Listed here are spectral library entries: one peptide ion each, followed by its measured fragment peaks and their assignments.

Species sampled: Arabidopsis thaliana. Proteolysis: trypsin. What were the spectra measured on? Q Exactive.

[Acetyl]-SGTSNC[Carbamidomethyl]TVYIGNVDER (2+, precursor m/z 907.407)
[
129.10 3%
131.08 5%
136.08 3% = imm Y
169.06 3% = b2-H2O
171.08 3%
175.12 17% = y1
178.05 13%
193.00 3%
210.03 100%
212.02 6%
226.12 3%
239.10 3%
242.11 6%
244.17 2%
260.12 4% = a3
270.11 8% = b3-H2O
275.08 4% = int NC[Carbamidomethyl]
286.15 3% = y2-H2O
288.12 21% = b3
303.13 2% = int TSN
304.16 51% = y2
339.13 7%
357.14 17% = b4-H2O
358.12 3%
359.03 3%
375.15 4% = b4
419.19 15% = y3
453.17 5%
454.15 4%
471.19 18% = b5-H2O
472.17 2% = b5-NH3
489.20 9% = b5
518.26 7% = y4
558.22 3%
606.22 3%
623.25 8%
624.23 7%
631.21 3%
632.30 8% = y5
641.25 15%
642.24 5%
649.23 22% = b6
659.27 7%
672.30 5% = y6-NH3
689.32 86% = y6
732.27 5% = b7-H2O
800.96 3%
802.41 38% = y7
814.31 4%
817.99 5%
831.33 15% = b8-H2O
914.97 2%
965.47 88% = y8
977.98 3%
1024.52 3%
1040.54 4%
1041.54 5%
1064.54 23% = y9
1165.59 27% = y10
1216.62 4%
1325.63 11% = y11
1439.67 8% = y12
1526.70 4% = y13
1527.68 4%
]
Confidence in the match: high

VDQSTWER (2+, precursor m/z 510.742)
[
72.08 100% = imm V
74.06 23% = imm T
84.05 36% = imm E-H2O
84.08 46%
86.10 97%
88.04 26% = imm D
97.89 21%
97.90 22%
101.07 24% = imm Q
102.06 42% = imm E
110.07 40%
112.09 13% = imm R-NH3
113.07 10%
116.02 9%
120.08 12%
129.10 79%
130.09 10%
133.04 19%
133.06 9%
136.08 65%
141.10 19%
147.11 22%
169.10 29%
175.12 96% = y1
178.05 23%
181.06 10%
185.17 16%
187.11 11% = a2
200.14 11%
201.12 10%
205.07 10%
210.03 36%
213.16 8%
215.05 10%
215.10 16% = b2
215.14 11%
217.08 24%
237.14 9%
244.09 11%
284.17 13%
300.14 20%
304.16 12% = y2
305.16 11%
320.67 38%
385.22 14%
385.70 20%
394.22 16%
404.72 8%
445.72 19%
456.26 18%
493.25 11%
501.24 30%
501.73 38% = precursor-H2O 2+
516.21 10%
534.27 22%
585.29 12%
640.34 21%
678.32 32% = y5
806.38 19% = y6
808.44 13%
827.35 9%
845.36 14%
846.13 9%
921.42 11%
]
Confidence in the match: high

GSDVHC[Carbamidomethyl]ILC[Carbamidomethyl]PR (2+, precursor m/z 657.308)
[
97.89 3%
97.90 2%
99.06 1%
110.07 39% = imm H
127.05 2% = b2-H2O
145.06 2% = b2
150.07 3%
155.09 3%
166.06 3%
175.12 5% = y1
187.11 3%
209.14 2% = int VH-CO
220.11 4%
237.13 11% = int VH
242.08 17% = b3-H2O
255.15 9% = y2-NH3
260.09 26% = b3
272.17 17% = y2
298.10 8% = int HC[Carbamidomethyl]
313.15 2%
331.16 10% = a4
352.12 1%
352.16 2% = int DVH
359.16 5% = b4
397.16 3% = int VHC[Carbamidomethyl]
409.70 2% = y6 2+
411.18 2% = int HC[Carbamidomethyl]I
415.18 3% = y3-NH3
432.20 21% = y3
450.21 3%
451.20 3%
468.22 19% = a5
478.23 71% = y7 2+
496.21 21% = b5
513.24 2%
524.27 2% = int HC[Carbamidomethyl]IL
527.77 18% = y8 2+
532.76 1%
545.29 27% = y4
585.29 6% = y9 2+
623.33 2%
625.29 1%
628.25 2%
628.80 3% = y10 2+
638.23 2% = b6-H2O
639.30 2%
639.80 2%
648.31 11% = precursor-H2O 2+
678.32 3%
684.30 1%
741.34 2% = a7
769.33 7% = b7
801.38 2% = y6-NH3
818.40 100% = y6
819.25 1%
864.43 1%
882.42 8% = b8
938.44 1% = y7-NH3
951.45 1%
955.46 52% = y7
965.44 1%
1042.46 5% = b9
1054.53 2% = y8
1169.55 1% = y9
]
Confidence in the match: high